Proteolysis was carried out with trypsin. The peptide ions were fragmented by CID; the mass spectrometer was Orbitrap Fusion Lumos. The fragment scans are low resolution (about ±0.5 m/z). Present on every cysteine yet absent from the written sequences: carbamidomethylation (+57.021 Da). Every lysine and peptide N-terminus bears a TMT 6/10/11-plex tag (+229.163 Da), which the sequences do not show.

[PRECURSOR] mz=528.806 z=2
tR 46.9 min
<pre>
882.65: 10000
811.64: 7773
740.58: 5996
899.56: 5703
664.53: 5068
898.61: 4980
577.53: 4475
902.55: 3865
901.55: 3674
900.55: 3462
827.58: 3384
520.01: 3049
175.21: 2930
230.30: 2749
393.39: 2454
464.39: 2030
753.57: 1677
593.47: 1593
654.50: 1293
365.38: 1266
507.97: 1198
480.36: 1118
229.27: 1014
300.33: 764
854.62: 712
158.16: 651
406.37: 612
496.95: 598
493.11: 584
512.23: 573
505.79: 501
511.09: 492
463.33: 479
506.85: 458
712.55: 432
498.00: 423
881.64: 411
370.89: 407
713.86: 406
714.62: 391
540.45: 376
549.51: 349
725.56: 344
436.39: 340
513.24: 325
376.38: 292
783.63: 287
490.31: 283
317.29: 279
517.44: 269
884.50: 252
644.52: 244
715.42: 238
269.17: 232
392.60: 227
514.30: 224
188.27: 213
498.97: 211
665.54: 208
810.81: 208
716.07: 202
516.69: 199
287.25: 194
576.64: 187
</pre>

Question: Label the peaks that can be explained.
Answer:
175.21,y1 +R
317.29,y3 +AA
480.36,y4 +Y
593.47,y5 +L
664.53,y6 +A
393.39,b1 +Y
464.39,b2 +A
577.53,b3 +L
740.58,b4 +Y
811.64,b5 +A
882.65,b6 +A
158.16,y1-NH3
229.27,y2-NH3
300.33,y3-NH3
463.33,y4-NH3
365.38,a1
436.39,a2
549.51,a3
712.55,a4
783.63,a5
854.62,a6
520.01,precursor-H2O++
665.54,y6 isotope

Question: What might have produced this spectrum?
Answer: YALYAAR (99%)

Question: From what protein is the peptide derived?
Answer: Ubiquitin carboxyl-terminal hydrolase 42 (USP42, Q9H9J4), residues 1066 to 1072.

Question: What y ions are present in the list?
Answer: y1, y3, y4, y5 and y6.

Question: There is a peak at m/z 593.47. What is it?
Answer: m/z: 593.47 | Ion: y5 | Description: the last 5 residues (LYAAR), charge 1+

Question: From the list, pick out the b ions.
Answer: b1, b2, b3, b4, b5 and b6.